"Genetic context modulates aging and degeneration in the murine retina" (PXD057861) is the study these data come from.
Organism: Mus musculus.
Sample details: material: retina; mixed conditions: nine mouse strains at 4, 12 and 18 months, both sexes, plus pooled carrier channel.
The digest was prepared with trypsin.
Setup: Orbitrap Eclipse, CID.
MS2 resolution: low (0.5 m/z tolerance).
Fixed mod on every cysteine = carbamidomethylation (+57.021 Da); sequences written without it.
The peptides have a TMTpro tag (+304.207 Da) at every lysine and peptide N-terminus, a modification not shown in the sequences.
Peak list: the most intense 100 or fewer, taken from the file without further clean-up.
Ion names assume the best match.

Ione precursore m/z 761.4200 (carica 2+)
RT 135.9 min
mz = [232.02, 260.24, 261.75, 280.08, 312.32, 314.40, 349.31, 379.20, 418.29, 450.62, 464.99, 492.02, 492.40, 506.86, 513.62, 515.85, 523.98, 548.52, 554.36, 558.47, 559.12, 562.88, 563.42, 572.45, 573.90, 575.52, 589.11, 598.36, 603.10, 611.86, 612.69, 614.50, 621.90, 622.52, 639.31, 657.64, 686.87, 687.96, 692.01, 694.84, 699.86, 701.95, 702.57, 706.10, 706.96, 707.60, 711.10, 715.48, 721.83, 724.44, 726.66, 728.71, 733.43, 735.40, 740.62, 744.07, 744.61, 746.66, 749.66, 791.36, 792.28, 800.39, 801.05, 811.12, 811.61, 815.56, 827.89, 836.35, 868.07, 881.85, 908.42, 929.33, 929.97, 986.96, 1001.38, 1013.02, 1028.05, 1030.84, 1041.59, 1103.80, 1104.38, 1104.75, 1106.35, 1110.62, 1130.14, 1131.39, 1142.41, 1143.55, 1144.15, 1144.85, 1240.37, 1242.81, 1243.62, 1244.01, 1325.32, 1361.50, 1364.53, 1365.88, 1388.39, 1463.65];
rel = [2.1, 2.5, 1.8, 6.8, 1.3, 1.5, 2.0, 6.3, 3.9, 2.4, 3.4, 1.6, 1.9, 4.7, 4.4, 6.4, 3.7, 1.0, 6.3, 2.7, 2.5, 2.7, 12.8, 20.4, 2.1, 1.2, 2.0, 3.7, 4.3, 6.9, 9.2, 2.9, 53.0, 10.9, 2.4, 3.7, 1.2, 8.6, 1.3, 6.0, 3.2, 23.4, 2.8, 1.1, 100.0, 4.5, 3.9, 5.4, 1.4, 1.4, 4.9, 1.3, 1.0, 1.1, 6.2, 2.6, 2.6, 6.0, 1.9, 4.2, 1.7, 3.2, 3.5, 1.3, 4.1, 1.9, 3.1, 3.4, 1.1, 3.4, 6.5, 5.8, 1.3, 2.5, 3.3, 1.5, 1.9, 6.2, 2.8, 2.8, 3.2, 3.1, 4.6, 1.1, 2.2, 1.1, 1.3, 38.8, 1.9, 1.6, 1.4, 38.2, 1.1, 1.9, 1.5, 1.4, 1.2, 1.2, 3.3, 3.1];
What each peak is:
y2 +CT	280.08
y3 +V	379.20
y7	908.42
y9 +PV	1104.75
b1 +L	418.29
b3 +PV	614.50
b4 +W	800.39
b7 +ETI	1143.55
b8 +V	1242.81
b8 iso1	1243.62
First choice: LPVWETIVCT (confidence 99%)
Modifications: only the fixed ones | Calculated monoisotopic mass: 1520.8233 Da | Bonds covered: 5 of 9 | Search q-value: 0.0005 | Source protein: AH receptor-interacting protein (Aip, O08915) | Protein positions: 70-79 | Neutral mass: 1520.825 Da | Termini: one end was not made by the enzyme | Order taken from the database: P2-V3, E5-I7, C9-T10